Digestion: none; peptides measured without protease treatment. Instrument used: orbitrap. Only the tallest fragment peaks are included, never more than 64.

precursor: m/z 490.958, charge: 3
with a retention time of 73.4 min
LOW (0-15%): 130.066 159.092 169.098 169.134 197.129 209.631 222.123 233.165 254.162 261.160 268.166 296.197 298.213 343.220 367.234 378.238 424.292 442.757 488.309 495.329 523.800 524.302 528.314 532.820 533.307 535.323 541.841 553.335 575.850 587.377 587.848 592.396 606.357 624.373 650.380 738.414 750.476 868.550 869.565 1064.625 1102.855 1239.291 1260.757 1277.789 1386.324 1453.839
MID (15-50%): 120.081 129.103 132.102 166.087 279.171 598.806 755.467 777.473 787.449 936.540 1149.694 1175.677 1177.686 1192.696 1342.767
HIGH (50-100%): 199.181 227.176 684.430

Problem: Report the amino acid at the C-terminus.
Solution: Residue: phenylalanine (F).

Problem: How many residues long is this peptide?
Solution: Peptide length = 12 residues.

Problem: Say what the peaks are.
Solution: [(120.081, "F immonium"), (159.092, "W immonium"), (166.087, "y1"), (261.160, "y2-H2O"), (268.166, "y4^2"), (279.171, "y2"), (524.302, "b9-NH3^2"), (532.820, "b9^2"), (535.323, "y4"), (587.848, "b10-H2O^2"), (592.396, "b5"), (650.380, "int(PRPLW)"), (936.540, "b8"), (1064.625, "b9"), (1175.677, "b10-NH3"), (1192.696, "b10"), (1342.767, "y11")]

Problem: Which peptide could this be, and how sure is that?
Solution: KPRPLWTGKQIF - confident